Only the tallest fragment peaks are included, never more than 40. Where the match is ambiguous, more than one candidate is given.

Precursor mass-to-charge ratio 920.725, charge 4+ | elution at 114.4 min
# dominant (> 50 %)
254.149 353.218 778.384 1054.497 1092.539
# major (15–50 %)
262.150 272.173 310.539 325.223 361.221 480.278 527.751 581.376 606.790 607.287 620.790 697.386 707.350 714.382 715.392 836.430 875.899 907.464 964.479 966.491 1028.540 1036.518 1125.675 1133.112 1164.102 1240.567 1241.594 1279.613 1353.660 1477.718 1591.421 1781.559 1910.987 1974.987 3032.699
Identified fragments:
y2 +SR	262.150
y3 +V	361.221
y6 +M[Oxidation]QA	707.350
y7 +A	778.384
y9 +SV	964.479
y11 +GA	1092.539
y14 +AQW	1477.718
y19	1974.987
y23^2	1164.102
b8	836.430
b9 +A	907.464
b10 +M[Oxidation]	1054.497
b10^2	527.751
b11 +W	1240.567
b11^2	620.790
b12 +I	1353.660
y7-CH4SO	714.382
y20-H2O^2	1028.540
b20-H2O^2	1036.518
int PGV	254.149
int PGVV	353.218
Best hit: ALEQGHTVAM[Oxidation]WIPGVVPLSSLAQWGASVAM[Oxidation]QAVSR
Certainty: probable, 90%
Modifications: oxidation on M10 and oxidation on M30
Chemical formula: C163H259N45O48S2
Matched intensity: 67%
Order not shown by the fragments: A1-V8, P13-V16, P17-L21, A22-W24, G25-A26, S27-V28, M30-A32, S34-R35

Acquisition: Sample source (organism): Homo sapiens. Conditions of this sample: strain: SGBS; material: differentiating adipocytes (cells); treatment: adipogenic differentiation; extract: acetyl-lysine immunoaffinity enriched peptides. Digestion was done with trypsin. The instrument was Q Exactive HF.